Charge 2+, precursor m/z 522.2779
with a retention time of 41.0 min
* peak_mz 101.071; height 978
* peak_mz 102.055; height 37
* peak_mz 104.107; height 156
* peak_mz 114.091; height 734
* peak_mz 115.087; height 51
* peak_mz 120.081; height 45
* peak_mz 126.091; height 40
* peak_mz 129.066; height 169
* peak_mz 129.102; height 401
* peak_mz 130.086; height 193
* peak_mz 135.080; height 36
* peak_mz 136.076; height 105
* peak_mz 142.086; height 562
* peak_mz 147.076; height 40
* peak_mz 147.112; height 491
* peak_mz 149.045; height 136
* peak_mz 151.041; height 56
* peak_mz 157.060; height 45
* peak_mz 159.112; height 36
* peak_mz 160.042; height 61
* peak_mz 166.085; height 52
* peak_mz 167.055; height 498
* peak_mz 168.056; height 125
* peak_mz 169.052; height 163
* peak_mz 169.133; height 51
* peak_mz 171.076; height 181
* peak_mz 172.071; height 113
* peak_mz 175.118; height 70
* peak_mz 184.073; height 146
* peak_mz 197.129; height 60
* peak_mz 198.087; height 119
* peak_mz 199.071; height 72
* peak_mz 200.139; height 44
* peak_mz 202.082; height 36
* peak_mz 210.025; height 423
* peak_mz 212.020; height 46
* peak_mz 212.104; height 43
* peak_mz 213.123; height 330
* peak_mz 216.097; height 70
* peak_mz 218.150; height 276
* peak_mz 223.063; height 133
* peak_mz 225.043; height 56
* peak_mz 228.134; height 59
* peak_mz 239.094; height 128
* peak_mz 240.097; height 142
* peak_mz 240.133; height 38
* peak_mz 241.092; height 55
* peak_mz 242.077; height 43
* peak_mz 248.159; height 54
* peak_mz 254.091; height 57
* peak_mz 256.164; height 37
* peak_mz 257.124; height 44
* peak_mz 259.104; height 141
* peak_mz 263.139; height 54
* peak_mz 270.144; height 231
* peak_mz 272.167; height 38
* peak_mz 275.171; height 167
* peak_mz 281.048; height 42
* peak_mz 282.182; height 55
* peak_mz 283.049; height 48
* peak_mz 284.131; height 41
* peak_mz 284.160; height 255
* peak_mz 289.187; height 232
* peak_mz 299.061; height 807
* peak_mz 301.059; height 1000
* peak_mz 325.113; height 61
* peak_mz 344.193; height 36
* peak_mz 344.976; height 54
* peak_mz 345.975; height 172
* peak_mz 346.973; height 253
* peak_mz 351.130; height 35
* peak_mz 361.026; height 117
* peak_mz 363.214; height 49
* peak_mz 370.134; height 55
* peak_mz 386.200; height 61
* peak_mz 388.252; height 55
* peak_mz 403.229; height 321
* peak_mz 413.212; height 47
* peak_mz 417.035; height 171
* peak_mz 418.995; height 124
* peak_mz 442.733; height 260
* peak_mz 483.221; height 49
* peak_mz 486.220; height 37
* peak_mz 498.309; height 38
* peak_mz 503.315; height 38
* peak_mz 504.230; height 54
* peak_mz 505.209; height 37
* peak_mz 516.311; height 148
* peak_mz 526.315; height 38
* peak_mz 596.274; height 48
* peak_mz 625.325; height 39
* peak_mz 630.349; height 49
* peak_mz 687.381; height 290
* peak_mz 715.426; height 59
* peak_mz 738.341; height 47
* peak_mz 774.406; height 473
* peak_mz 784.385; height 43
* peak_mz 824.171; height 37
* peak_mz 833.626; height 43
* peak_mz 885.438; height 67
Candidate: (ac)-VQSGNINAAK - very high
Formula: C43H74N14O16
Theoretical neutral mass: 1042.5407 Da
Share of listed intensity explained: 42%
Cleavages seen: 9 of 9
Taxon: Homo sapiens
Annotation: 147.112 -> y1, 218.150 -> y2, 289.187 -> y3, 403.229 -> y4, 516.311 -> y5, 630.349 -> y6, 687.381 -> y7, 344.193 -> y7^2, 774.406 -> y8, 142.086 -> b1, 270.144 -> b2, 129.102 -> y1-18, 130.086 -> y1-17, 200.139 -> y2-18, 386.200 -> y4-17, 885.438 -> y9-17, 442.733 -> y9-18^2, 738.341 -> b7-17, 114.091 -> a1, 241.092 -> internal SGN-18, 257.124 -> internal NAA, 259.104 -> internal SGN, 413.212 -> internal NINA, 101.071 -> immonium Q

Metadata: Organism(s): Homo sapiens. Sample conditions: run type: fraction series; material: post-mortem brain tissue; clinical group: dementia; fraction: ERLIC fraction 08. Protein cleavage by trypsin. Precursor fragmentation: HCD.